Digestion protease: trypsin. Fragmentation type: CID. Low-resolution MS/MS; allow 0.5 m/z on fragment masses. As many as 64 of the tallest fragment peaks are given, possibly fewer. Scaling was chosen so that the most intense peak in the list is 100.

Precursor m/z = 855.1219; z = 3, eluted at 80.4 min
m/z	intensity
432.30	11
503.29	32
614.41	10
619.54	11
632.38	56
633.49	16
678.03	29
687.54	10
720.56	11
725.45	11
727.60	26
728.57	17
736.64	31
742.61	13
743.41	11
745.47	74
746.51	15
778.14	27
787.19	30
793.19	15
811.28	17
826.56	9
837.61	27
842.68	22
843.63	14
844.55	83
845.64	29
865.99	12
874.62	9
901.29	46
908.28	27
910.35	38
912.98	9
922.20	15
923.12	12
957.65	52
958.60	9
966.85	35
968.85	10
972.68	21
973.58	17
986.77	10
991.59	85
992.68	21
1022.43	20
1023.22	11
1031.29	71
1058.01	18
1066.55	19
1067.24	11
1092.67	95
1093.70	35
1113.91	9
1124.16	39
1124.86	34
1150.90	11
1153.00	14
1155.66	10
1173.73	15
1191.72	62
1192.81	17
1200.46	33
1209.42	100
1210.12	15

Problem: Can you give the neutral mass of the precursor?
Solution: 2562.344 Da [(m/z − 1.00728) × 3].

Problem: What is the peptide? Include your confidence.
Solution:
1. DKELASVSAAAESLVTFVIEADGLK (0.99)

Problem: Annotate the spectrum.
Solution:
1209.42,b24^2
1092.67,y10
991.59,y9
844.55,y8
745.47,y7
1031.29,b20^2
1191.72,y11
632.38,y6
957.65,b19-H2O^2
1124.16,b22^2
910.35,b18^2
1093.70,y10+i
966.85,b19^2
503.29,y5
736.64,b15^2
787.19,b16^2
678.03,b14-H2O^2
845.64,y8+i
778.14,b16-H2O^2
992.68,y9+i
972.68,b10
1066.55,b21^2
1192.81,y11+i
633.49,y6+i
746.51,y7+i
1173.73,y11-H2O
432.30,y4
725.45,b7-H2O
614.41,y6-H2O
826.56,y8-H2O